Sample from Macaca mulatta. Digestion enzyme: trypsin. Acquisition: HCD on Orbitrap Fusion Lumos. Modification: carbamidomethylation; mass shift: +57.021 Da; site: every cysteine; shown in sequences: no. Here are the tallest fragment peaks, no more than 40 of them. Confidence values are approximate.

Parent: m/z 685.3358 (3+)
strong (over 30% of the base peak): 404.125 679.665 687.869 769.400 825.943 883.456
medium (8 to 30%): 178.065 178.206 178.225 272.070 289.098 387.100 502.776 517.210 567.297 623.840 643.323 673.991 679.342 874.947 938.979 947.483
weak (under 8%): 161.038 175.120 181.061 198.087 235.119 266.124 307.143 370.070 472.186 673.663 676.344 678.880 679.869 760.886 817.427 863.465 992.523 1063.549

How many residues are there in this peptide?
16 residues.

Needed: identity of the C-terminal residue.
R = arginine.

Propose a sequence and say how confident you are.
CQDLYQLEGNKRITCR
Reliability: 99%

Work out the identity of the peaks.
883.456 (y14++), 769.400 (y12++), 687.869 (y11++), 825.943 (y13++), 679.665 (prec-NH3+++), 404.125 (b3+), 623.840 (y10++), 502.776 (y8++), 289.098 (b2+), 938.979 (y15-NH3++), 567.297 (y9++), 387.100 (b3-NH3+), 272.070 (b2-NH3+), 874.947 (y14-NH3++), 517.210 (b4+), 947.483 (y15++), 760.886 (y12-NH3++), 817.427 (y13-NH3++), 175.120 (y1+)

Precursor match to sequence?
Error +1.1 ppm vs. calculated m/z 685.3351.

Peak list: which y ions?
y1, y8, y9, y10, y11, y12, y13, y14 and y15.

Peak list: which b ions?
b2, b3 and b4.

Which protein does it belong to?
Complement factor H (CFH, H9H3P6), residues 1138 to 1153 (not unique: other genes encoding it, 1).